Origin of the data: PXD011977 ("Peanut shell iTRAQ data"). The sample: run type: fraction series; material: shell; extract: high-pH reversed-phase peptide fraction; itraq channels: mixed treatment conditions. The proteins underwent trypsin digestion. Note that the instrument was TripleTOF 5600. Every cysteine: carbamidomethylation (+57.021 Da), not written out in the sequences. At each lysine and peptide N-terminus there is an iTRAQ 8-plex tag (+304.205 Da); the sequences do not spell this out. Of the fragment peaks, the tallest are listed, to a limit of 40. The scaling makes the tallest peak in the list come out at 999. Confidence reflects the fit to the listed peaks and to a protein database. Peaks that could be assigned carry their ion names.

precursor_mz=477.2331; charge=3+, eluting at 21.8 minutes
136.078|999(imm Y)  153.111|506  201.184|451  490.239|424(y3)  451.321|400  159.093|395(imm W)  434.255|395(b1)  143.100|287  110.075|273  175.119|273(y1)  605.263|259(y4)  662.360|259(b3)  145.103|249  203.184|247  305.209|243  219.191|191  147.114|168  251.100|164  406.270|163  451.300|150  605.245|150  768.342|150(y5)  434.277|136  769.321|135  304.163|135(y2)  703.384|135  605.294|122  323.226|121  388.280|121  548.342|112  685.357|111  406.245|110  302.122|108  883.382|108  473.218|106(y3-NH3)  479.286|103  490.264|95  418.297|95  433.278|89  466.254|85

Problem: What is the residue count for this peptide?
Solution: It has 8 residues.

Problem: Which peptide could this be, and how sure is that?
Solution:
- ELDYDWER (very strong)

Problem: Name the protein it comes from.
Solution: Carbamoyl phosphate synthase arginine-specific large chain, chloroplastic (Ahy_A08g039279, A0A445BW99), residues 505 to 512 (other genes whose proteins hold it: 1).